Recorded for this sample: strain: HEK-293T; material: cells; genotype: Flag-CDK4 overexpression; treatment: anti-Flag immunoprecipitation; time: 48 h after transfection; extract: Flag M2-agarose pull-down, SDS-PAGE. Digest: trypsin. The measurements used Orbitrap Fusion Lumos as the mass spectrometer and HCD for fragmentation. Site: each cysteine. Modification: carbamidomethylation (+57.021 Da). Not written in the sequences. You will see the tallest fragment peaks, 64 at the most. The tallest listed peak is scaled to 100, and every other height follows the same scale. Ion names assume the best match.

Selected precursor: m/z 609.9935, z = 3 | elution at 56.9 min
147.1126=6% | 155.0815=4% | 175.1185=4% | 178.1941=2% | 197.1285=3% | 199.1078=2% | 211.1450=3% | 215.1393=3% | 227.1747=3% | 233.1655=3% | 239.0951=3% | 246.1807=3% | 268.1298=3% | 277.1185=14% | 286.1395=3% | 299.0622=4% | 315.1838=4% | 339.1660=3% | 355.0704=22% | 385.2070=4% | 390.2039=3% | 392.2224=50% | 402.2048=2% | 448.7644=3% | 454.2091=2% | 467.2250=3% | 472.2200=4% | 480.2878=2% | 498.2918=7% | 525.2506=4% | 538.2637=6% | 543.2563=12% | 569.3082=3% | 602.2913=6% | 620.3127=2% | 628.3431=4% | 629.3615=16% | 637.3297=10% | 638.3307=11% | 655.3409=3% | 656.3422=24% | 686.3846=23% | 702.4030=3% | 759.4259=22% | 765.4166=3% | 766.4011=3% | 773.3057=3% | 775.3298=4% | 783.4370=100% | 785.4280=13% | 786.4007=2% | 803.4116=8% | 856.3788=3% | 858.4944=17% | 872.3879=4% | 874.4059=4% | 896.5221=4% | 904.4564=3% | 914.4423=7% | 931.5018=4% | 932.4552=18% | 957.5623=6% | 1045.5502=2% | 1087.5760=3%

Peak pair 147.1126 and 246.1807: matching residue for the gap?
The gap amounts to 99.0681; the matching residue is valine (V) at residue mass 99.0684.

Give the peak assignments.
147.1126 y(1) +K; 246.1807 y(2) +V; 629.3615 y(6); 315.1838 y(6)++; 686.3846 y(7) +G; 783.4370 y(8) +P; 392.2224 y(8)++; 896.5221 y(9) +L; 448.7644 y(9)++; 199.1078 b(2) +PT; 286.1395 b(3) +S; 472.2200 b(4) +W; 543.2563 b(5) +A; 656.3422 b(6) +L; 803.4116 b(7) +F; 932.4552 b(8) +E; 268.1298 b(3)-H2O; 454.2091 b(4)-H2O; 525.2506 b(5)-H2O; 638.3307 b(6)-H2O; 914.4423 b(8)-H2O; 628.3431 a(6); 904.4564 a(8); 155.0815 int(PG); 211.1450 int(LP); 277.1185 int(FE); 339.1660 int(PGPS); 390.2039 int(LFE); 467.2250 int(PGPSQ); 538.2637 int(PGPSQA)

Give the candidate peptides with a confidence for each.
1) PTSWALFELPGPSQAVK: firm, 99%

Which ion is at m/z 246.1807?
What appears at m/z 246.1807 is y(2), namely the last 2 residues (VK), charge 1+.